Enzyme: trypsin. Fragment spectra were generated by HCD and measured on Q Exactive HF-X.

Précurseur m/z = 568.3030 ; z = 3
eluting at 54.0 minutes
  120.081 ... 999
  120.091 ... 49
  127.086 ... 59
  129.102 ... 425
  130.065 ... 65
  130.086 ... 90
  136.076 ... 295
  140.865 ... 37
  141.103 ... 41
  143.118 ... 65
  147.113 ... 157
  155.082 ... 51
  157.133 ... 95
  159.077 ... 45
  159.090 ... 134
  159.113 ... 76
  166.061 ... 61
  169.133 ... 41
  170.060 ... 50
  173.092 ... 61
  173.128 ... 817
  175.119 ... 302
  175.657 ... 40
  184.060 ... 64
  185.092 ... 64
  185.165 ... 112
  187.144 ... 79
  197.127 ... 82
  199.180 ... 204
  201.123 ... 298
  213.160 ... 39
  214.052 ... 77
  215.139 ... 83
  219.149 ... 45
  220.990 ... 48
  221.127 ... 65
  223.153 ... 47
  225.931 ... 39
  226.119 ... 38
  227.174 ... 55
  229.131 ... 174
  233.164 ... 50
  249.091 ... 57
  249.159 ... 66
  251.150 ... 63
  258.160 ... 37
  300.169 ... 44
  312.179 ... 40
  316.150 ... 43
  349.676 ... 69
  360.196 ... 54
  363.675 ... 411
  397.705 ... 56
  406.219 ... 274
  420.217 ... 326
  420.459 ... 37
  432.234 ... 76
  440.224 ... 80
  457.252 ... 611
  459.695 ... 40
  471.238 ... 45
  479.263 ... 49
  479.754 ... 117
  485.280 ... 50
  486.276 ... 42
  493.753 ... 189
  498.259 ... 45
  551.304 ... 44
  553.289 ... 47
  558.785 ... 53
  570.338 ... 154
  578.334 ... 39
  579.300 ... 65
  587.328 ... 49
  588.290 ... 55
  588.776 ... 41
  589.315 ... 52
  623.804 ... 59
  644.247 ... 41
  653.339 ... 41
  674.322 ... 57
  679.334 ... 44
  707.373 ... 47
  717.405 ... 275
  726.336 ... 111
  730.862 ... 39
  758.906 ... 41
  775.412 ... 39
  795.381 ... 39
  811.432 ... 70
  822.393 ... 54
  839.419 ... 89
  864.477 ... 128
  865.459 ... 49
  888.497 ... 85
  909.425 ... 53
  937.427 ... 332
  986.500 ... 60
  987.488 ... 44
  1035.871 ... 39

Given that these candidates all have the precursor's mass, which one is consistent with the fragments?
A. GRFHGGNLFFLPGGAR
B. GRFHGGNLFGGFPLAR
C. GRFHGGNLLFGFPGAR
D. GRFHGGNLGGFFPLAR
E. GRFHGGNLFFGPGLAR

Best fit: A
Matched b and y ion counts: 14 for A, 10 for B, 7 for C, 7 for D and 11 for E.

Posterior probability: 99%
Peaks accounted for: Imm-F (120.08); y1 (175.12); y5²⁺ (229.13); y4 (360.20); b7²⁺ (363.68); b8²⁺ (420.22); y5-NH3 (440.22); y5 (457.25); b9²⁺ (493.75); b4 (498.26); y6 (570.34); y7 (717.41); b7 (726.34); a8 (811.43); b8-NH3 (822.39); b8 (839.42); y8 (864.48); b9 (986.50)